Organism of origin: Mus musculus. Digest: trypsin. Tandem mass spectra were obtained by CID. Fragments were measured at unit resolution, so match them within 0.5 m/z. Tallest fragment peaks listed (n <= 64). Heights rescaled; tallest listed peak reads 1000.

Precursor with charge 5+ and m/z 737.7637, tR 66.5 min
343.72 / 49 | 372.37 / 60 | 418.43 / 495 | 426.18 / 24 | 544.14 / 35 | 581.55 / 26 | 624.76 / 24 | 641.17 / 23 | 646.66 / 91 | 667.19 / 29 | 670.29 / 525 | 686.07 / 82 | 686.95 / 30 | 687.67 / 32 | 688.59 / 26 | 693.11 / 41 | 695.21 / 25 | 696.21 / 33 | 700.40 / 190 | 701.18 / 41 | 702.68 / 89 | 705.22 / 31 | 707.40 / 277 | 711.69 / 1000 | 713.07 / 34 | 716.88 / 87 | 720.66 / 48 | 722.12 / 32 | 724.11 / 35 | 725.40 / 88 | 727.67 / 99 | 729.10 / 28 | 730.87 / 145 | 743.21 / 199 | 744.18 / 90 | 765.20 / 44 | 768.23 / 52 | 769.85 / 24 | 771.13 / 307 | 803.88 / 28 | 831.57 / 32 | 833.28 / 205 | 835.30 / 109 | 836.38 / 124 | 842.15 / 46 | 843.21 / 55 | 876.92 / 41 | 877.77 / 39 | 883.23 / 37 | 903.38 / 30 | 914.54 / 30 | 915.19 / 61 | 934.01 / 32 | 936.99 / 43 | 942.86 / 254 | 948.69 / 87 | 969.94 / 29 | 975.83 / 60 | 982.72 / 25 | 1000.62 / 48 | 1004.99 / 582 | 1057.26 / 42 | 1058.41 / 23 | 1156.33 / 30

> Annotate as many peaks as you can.
426.18: y3 +HNR
686.07: y5 +PY
743.21: y6 +G
700.40: b13+++
1156.33: b15++ +VL
771.13: b15+++
833.28: b16+++ +W
948.69: b19+++ +MNT
725.40: y6-H2O
686.95: y5 M+1
744.18: y6 M+1

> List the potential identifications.
[+229.1629]-DEHEHTYQDK[+229.1629]EEVVLWMNTVGPYHNR (confident, 99%)

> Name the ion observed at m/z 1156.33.
m/z: 1156.33 | Ion: b15++ | Description: the first 15 residues (DEHEHTYQDKEEVVL), charge 2+

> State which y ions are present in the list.
y3, y5 and y6.

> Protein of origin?
Transmembrane 9 superfamily member 3 (Tm9sf3, Q9ET30), residues 27 to 52.